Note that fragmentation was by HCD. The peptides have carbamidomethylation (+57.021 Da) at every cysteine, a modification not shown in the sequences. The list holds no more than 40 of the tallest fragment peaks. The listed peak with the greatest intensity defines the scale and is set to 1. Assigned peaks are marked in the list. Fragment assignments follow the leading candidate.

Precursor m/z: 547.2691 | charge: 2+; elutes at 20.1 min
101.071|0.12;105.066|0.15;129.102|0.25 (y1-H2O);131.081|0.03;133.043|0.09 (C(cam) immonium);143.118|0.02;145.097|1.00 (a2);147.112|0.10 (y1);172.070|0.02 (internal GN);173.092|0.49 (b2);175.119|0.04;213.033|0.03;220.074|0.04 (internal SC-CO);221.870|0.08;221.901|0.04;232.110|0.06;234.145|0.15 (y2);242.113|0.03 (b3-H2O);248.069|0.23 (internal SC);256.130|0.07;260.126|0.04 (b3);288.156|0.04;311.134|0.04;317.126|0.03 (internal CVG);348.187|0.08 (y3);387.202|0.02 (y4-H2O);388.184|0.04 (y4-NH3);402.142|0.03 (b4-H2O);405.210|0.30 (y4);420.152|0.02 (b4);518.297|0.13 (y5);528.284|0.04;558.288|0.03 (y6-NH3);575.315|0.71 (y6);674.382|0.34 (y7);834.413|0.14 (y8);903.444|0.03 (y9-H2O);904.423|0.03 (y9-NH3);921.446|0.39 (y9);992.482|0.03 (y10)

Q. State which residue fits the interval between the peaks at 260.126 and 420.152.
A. Delta = 160.026; match: cysteine (C) with carbamidomethylation (residue mass 160.031).

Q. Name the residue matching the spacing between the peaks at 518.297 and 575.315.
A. Gap 57.018: glycine (G), residue mass 57.021.

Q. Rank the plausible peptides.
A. {"TASCVGLGNSK": "99%"}

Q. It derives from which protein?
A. Acyl-CoA synthetase short-chain family member 3, mitochondrial (ACSS3, Q9H6R3), residues 458 to 468.

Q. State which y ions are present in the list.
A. y1, y2, y3, y4, y5, y6, y7, y8, y9 and y10.

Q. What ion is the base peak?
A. m/z 145.097 is identified as a2, representing the first 2 residues (TA), charge 1+, minus CO.

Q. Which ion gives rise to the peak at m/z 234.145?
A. m/z 234.145, ion y2, the last 2 residues (SK), charge 1+.